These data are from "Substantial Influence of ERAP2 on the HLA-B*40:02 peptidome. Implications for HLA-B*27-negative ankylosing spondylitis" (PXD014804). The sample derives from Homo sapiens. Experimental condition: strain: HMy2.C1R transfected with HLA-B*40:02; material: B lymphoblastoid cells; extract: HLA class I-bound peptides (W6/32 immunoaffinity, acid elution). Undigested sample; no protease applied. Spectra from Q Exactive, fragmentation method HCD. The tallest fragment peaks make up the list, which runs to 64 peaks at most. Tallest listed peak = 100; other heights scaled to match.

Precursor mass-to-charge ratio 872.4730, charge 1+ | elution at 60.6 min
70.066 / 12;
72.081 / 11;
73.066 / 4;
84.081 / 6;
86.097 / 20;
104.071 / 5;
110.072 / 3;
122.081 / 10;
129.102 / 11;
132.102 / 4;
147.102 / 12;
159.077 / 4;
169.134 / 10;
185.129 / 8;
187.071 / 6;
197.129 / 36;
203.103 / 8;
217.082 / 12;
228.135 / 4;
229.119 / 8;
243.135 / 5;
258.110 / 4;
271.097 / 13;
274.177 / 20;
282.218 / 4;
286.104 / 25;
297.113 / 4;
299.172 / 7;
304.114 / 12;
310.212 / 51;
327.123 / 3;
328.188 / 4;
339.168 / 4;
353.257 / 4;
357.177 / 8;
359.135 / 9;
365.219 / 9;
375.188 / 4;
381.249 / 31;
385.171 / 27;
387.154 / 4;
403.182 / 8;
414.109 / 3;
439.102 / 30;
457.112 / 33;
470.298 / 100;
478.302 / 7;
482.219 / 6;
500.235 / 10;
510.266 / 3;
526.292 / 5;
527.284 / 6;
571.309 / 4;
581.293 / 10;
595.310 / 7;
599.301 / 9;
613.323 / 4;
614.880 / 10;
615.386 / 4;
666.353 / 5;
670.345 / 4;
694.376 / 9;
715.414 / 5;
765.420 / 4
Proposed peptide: SESVPVIAA - almost certain, 99%
Chemical formula: C38H65N9O14
From protein: Centrosomal protein of 120 kDa (CEP120, Q8N960)
Protein positions: 578-586
Fragment matches:
mz,ion
274.177,y3+
470.298,y5+
217.082,b2+
304.114,b3+
403.182,b4+
500.235,b5+
599.301,b6+
385.171,b4-H2O+
581.293,b6-H2O+
694.376,b7-H2O+
765.420,b8-H2O+
375.188,a4+
571.309,a6+
310.212,PVI internal
381.249,PVIA internal
70.066,P immonium
72.081,V immonium
86.097,L/I immonium